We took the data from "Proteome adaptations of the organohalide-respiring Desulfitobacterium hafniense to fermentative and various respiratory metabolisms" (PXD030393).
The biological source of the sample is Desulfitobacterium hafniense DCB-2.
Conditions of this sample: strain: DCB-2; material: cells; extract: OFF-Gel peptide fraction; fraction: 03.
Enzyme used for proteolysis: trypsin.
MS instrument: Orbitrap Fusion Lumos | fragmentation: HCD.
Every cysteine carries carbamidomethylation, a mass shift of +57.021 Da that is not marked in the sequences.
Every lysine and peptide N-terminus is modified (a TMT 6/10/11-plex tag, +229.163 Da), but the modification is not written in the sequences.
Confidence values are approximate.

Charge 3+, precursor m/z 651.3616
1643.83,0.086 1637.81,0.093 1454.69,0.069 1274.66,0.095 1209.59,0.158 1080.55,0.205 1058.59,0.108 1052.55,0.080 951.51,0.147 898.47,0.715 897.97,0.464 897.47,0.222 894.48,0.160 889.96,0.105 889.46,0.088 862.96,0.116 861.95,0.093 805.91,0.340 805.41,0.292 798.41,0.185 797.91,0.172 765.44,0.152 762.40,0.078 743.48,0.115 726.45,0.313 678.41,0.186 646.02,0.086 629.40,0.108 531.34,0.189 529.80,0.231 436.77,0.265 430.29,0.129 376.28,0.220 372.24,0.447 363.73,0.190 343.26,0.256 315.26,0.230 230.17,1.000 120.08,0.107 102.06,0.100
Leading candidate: ISTFSEGEEPNRK (almost certain, 99%)
Formula: C79[13C]8H140N20[15N]2O28
Calculated mass: 1951.0417 Da
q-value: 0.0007
Order not fixed by the main ion series: P10-R12
What each peak is:
mz,ion
230.17,cleaved tag
372.24,y4²⁺
805.91,y12²⁺+i
726.45,y4-NH3
805.41,y12²⁺
436.77,y5²⁺
343.26,b1
529.80,y7²⁺
315.26,a1
376.28,y1
1080.55,b8
363.73,y4-NH3²⁺
531.34,b3
678.41,b4
894.48,b6
1209.59,b9
765.44,b5
951.51,b7
430.29,b2
743.48,y4
1058.59,y7
629.40,y3-NH3
120.08,Imm-F
102.06,Imm-E
1274.66,y9
1052.55,a8